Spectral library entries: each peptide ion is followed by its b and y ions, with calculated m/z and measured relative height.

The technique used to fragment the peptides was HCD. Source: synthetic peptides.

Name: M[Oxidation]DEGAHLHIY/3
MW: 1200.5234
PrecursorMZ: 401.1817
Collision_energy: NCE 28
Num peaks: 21
182.081 100 y1
263.070 7 b2
295.165 31 y2
329.118 2 b6^2+
341.687 16 y5^2+
377.206 10 y6^2+
385.661 9 b7^2+
392.112 3 b3
405.716 29 y7^2+
432.224 6 y3
454.190 16 b8^2+
470.238 10 y8^2+
510.732 5 b9^2+
520.171 3 b5
527.751 20 y9^2+
545.308 10 y4
657.230 4 b6
682.367 6 y5
770.314 19 b7
810.426 4 y7
907.373 7 b8

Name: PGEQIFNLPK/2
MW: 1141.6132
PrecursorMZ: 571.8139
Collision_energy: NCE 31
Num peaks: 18
147.113 10 y1
155.081 24 b2
244.166 100 y2
284.124 28 b3
357.250 12 y3
366.226 1 y6^2+
412.183 33 b4
471.293 10 y4
494.777 1 y8^2+
525.267 20 b5
618.361 34 y5
672.335 7 b6
731.445 23 y6
786.378 15 b7
859.504 18 y7
899.462 22 b8
988.546 13 y8
1045.568 46 y9

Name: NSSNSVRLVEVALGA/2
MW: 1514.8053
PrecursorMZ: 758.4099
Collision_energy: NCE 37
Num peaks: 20
147.076 20 y2
202.082 23 b2
260.160 17 y3
289.114 5 b3
331.198 4 y4
373.183 6 b7^2+
403.157 4 b4
429.725 9 b8^2+
479.259 8 b9^2+
543.781 23 b10^2+
713.886 3 b14^2+
745.359 13 b7
858.443 15 b8
927.562 4 y9
957.511 15 b9
1086.554 100 b10
1185.622 20 b11
1227.706 4 y12
1256.659 40 b12
1314.738 3 y13

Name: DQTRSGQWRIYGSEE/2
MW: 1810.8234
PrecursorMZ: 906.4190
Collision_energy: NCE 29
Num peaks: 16
148.060 3 y1
244.093 5 b2
364.135 3 y3
421.157 2 y4
501.242 3 b4
558.271 5 b9^2+
584.220 3 y5
614.813 2 b10^2+
696.344 4 b11^2+
773.354 3 b7
784.876 4 y13^2+
832.892 18 b14^2+
848.906 100 y14^2+
853.405 3 y7
1039.484 3 y8
1311.596 3 y11

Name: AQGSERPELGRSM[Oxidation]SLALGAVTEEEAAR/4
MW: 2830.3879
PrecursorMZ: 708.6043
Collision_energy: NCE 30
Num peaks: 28
175.119 11 y1
200.103 4 b2
246.156 2 y2
257.124 2 b3
317.193 11 y3
403.188 11 y7^2+
446.236 17 y4
452.722 2 y8^2+
562.946 7 b16^3+
573.293 3 y11^2+
575.278 49 y5
619.648 6 b18^3+
629.300 2 b6
665.354 2 y13^2+
702.688 3 y20^3+
704.321 57 y6
710.032 10 b21^3+
805.369 100 y7
808.396 10 b15^2+
843.915 44 b16^2+
878.105 16 y25^3+
886.433 8 b26^3+
900.457 15 b17^2+
904.437 19 y8
928.968 65 b18^2+
964.486 85 b19^2+
1014.021 26 b20^2+
1032.496 14 y10

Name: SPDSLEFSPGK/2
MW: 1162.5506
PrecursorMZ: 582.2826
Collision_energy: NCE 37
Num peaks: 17
147.113 13 y1
185.092 26 b2
204.134 21 y2
300.119 28 b3
301.187 100 y3
387.151 7 b4
388.219 31 y4
500.235 1 b5
535.287 14 y5
538.767 8 y10^2+
629.278 3 b6
664.330 16 y6
776.346 2 b7
777.414 8 y7
864.446 17 y8
979.473 21 y9
1076.526 1 y10

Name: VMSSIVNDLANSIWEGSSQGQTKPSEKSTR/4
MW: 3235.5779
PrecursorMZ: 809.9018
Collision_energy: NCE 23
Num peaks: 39
175.119 5 y1
231.116 43 b2
318.148 12 b3
405.180 6 b4
518.264 22 b5
569.615 2 y16^3+
581.315 2 y10^2+
617.333 10 b6
631.641 33 y17^3+
669.336 9 y18^3+
673.855 3 y12^2+
698.347 3 y19^3+
717.371 7 y13^2+
731.376 5 b7
736.361 10 y20^3+
760.040 11 y21^3+
760.887 7 y14^2+
789.398 60 y15^2+
797.735 8 y22^3+
804.421 18 y7
836.077 8 y23^3+
846.403 6 b8
853.919 42 y16^2+
874.091 37 y24^3+
907.114 90 y25^3+
944.809 12 y26^3+
946.958 97 y17^2+
959.487 6 b9
973.820 11 y27^3+
1002.830 77 y28^3+
1003.500 100 y18^2+
1030.524 3 b10
1046.510 8 y29^3+
1104.038 13 y20^2+
1139.557 11 y21^2+
1231.599 5 b12
1253.612 4 y23^2+
1310.634 4 y24^2+
1344.683 4 b13